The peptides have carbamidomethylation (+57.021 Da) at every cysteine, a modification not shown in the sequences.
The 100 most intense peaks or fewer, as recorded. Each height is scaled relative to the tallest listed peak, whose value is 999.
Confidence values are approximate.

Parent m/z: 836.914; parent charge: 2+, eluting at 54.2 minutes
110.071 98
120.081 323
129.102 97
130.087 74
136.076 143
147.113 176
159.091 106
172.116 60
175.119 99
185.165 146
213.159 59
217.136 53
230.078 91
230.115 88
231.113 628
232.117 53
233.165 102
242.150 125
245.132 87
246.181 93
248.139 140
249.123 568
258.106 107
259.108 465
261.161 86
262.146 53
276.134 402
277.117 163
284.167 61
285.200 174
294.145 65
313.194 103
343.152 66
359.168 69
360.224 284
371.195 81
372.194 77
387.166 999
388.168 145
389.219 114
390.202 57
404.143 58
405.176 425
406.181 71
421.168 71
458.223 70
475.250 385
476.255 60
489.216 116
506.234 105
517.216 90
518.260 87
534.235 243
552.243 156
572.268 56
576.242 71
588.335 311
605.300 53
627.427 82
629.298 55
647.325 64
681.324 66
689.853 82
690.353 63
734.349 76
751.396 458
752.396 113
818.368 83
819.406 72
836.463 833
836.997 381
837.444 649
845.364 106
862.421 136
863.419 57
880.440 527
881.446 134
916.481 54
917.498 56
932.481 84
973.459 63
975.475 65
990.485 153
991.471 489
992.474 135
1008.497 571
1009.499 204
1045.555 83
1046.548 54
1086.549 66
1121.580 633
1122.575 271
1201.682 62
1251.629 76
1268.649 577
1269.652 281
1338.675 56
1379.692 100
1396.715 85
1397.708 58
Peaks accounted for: b3-H2O 387.166, y9 1121.580, y10 1268.649, y8 1008.497, a2 249.123, y7 880.440, y8-NH3 991.471, b2-H2O 259.108, y6 751.396, b3 405.176, int. FQ 276.134, y4 475.250, imm. F 120.081, y5 588.335, y3 360.224, y10 isotope 1269.652, y9 isotope 1122.575, b4-H2O 534.235, y8 isotope 1009.499, y1 147.113, b2 277.117, b4 552.243, y8-H2O 990.485, b3-H2O isotope 388.168, imm. Y 136.076, int. FQ-CO 248.139, y7-H2O 862.421, y8-NH3 isotope 992.474, y7 isotope 881.446, int. LQ 242.150, int. QFL 389.219, y6 isotope 752.396, int. QE 258.106, int. FL-CO 233.165, y11-NH3 1379.692, y1-H2O 129.102, y2 246.181, int. DN 230.078, int. FLQE 518.260, int. FL 261.161, y11 1396.715, y11-H2O++ 689.853, int. LQE 371.195, y10-NH3 1251.629, y1-NH3 130.087, b3 isotope 406.181, int. QEY 421.168, y4-NH3 458.223, y11-H2O++ isotope 690.353, y4 isotope 476.255, y11 isotope 1397.708, y7-H2O isotope 863.419
Match: EFQFLQEYLDNVK, probability 0.99
Modified residues: none
Molecular formula: C78H113N17O24
Calculated monoisotopic mass: 1671.8144 Da
Intensity explained: 67%
Bond coverage: 11 of 12
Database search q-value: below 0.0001
Protein match: Serpin family B member 4 (LOC107131803, G3X8C3)
Position in protein: 112-124
Organism: Bos taurus
Order taken from the database: E1-F2

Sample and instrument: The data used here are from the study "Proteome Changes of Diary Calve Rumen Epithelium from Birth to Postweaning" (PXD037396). This one is from Bos taurus. Experimental condition: strain: Holstein; material: rumen epithelium. Proteins were digested with trypsin. Acquisition: HCD on Q Exactive HF.